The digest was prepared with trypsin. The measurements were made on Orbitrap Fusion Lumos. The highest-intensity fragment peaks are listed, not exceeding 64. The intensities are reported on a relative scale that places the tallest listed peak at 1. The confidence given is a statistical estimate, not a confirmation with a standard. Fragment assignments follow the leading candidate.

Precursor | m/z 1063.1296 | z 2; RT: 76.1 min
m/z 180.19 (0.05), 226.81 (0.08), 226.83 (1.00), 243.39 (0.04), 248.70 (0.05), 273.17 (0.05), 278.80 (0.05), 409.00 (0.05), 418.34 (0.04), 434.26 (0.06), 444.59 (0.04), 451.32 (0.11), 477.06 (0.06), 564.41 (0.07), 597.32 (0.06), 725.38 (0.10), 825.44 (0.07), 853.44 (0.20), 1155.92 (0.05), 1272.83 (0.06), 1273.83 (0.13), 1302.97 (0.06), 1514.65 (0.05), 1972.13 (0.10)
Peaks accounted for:
y1	451.32
y2	564.41
y9	1272.83
b1	434.26
b2	597.32
b3	725.38
b4	853.44
a4	825.44
Candidates:
1) (tmtpro)-EYQQPISGQLLLK(tmtpro) 0.99
Mods: a TMTpro tag on the N-terminus and a TMTpro tag on K13
Elemental formula: C85[13C]14H163N19[15N]4O27
Precursor mass error: +0.3 ppm
Observed mass: 2124.245 Da
Residues whose order the peaks leave open: P5-L11